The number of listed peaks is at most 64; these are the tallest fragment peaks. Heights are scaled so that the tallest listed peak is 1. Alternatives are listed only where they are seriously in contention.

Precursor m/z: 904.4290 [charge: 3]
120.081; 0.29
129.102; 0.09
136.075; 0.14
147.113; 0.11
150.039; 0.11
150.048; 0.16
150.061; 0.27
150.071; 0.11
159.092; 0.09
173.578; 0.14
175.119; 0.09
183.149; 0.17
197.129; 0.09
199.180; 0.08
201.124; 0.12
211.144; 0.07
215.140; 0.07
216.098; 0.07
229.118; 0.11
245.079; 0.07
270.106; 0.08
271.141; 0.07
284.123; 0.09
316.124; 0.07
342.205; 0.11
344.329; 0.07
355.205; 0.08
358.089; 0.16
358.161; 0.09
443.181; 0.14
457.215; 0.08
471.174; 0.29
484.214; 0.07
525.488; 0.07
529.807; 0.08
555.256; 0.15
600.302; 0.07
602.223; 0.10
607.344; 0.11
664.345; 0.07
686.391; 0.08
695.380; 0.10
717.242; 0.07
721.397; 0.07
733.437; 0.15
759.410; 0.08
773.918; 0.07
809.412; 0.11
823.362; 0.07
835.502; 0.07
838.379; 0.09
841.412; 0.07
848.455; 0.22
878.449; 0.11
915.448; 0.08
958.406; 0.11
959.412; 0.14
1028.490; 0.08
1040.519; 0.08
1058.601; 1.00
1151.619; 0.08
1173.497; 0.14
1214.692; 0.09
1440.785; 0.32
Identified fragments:
ion	m/z
y1	175.119
y7	733.437
y10	1058.601
y10++	529.807
y12	1214.692
y14	1440.785
b3	358.089
b4	471.174
b6	717.242
a4	443.181
DPA internal	284.123
PIMD internal	457.215
PAWEA internal	555.256
F immonium	120.081
W immonium	159.092
Match: [Gln->pyro-Glu]-QC[Methylthio]PIMDPAWEAPEGVPIDAIIFGGR (highly likely)
Molecular formula: C122H183N29O35S3
Calculated monoisotopic mass: 2710.2594 Da
Precursor error: +2.1 ppm
Explained intensity: 39%
Backbone bonds with an ion: 8 of 24
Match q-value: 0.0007
Order not shown by the fragments: Q1-P3, M5-D6, P7-A11, P12-E13, G14-V15, P16-D18, A19-G24

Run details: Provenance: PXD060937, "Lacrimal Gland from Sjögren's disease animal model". Origin (species): Mus musculus. The study compares the lacrimal gland proteome of a mouse model of Sjögren's disease and aqueous-deficient dry eye with wild-type control mice. Lacrimal glands from 38-week-old male NOD-derived NOR/LtJ mice and age- and sex-matched BALB/c controls were analysed by label-free quantitative proteomics. Sample details: material: lacrimal gland; strain: BALB/c; health: healthy control; time: 38 weeks of age; extract: urea lysate, S-Trap tryptic digest. Proteins were subjected to digestion with trypsin. Which instrument and fragmentation? Orbitrap Fusion ETD and HCD.